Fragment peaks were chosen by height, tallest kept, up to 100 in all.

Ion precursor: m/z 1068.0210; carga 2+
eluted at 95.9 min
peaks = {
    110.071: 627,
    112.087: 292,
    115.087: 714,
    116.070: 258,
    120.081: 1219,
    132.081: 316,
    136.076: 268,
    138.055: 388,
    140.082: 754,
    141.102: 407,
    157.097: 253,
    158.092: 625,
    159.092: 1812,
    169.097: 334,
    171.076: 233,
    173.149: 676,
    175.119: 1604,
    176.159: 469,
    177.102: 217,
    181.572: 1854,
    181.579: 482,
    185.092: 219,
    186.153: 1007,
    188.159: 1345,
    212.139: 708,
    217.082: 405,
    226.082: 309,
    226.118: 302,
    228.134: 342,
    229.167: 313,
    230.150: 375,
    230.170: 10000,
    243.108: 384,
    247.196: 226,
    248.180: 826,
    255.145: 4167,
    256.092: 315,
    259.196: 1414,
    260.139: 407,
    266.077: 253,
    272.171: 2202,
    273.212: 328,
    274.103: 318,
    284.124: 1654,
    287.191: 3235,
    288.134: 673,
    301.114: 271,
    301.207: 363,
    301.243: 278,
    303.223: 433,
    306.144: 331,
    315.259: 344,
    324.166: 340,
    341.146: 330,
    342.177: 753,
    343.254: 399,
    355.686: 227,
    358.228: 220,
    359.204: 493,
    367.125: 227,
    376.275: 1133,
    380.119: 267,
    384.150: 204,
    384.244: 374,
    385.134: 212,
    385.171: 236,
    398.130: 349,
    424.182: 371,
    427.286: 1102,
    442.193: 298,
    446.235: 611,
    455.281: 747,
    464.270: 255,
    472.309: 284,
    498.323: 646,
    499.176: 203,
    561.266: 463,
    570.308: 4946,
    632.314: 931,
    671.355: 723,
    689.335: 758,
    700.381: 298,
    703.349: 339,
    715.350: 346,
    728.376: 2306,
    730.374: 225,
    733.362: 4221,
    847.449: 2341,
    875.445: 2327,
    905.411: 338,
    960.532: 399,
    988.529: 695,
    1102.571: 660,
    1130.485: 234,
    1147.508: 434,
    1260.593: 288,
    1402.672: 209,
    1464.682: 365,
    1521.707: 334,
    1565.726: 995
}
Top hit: (tmt)-GPADTGFLNQGDTWSSPR
ID confidence: almost certain
Elemental formula: C90[13C]4H140N25[15N]O31 | Cleavages seen: 16 of 17 | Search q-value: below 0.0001 | Protein's organism: Mus musculus | Measured neutral mass: 2134.027 Da | Residues whose order the peaks leave open: G11-D12
Peaks accounted for: 230.170 whole tag, 570.308 b4, 733.362 y6, 255.145 y2-NH3, 287.191 b1, 847.449 a7, 875.445 b7, 728.376 b6, 272.171 y2, 159.092 imm. W, 284.124 internal PAD, 175.119 y1, 259.196 a1, 120.081 imm. F, 427.286 a3, 1565.726 y14, 632.314 y5, 342.177 y3-NH3, 455.281 b3, 671.355 b5, 988.529 b8, 288.134 internal TW, 1102.571 b9, 158.092 y1-NH3, 446.235 y4, 359.204 y3, 1147.508 y10, 141.102 internal PA-CO, 260.139 internal TW-CO, 217.082 internal DT, 960.532 a8, 243.108 internal NQ, 384.244 b2, 1464.682 y13, 715.350 y6-H2O, 228.134 internal LN, 905.411 y8, 169.097 internal PA, 306.144 internal TGF, 274.103 internal DTG, 256.092 internal DTG-H2O, 442.193 internal PADTG, 700.381 a6, 112.087 imm. R-NH3, 1260.593 y11, 301.114 internal QGD, 157.097 internal SP-CO, 385.171 internal PADT, 1130.485 y10-NH3, 185.092 internal SP, 1402.672 b12

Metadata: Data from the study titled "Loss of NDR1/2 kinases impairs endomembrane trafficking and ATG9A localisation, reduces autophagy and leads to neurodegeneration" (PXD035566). Sampled organism(s): Mus musculus. Hippocampus lysis, trypsin digestion, TMT 10-plex labelling, pooling, C18 cleanup, sequential TiO2/Fe-NTA phosphoenrichment (flow-through for total proteome), high-pH reversed-phase fractionation; DDA on Orbitrap Eclipse with HCD MS2 or SPS MS3. Experimental condition: strain: C57BL/6J background; material: hippocampus; time: postnatal day 20; extract: total proteome (phospho-enrichment flow-through), high-pH reversed-phase fraction; tmt mix: 5 control and 5 Ndr1/2 double knockout hippocampi; fraction: high-pH fraction 4. Digestion enzyme: trypsin. Acquired on Orbitrap Eclipse with HCD.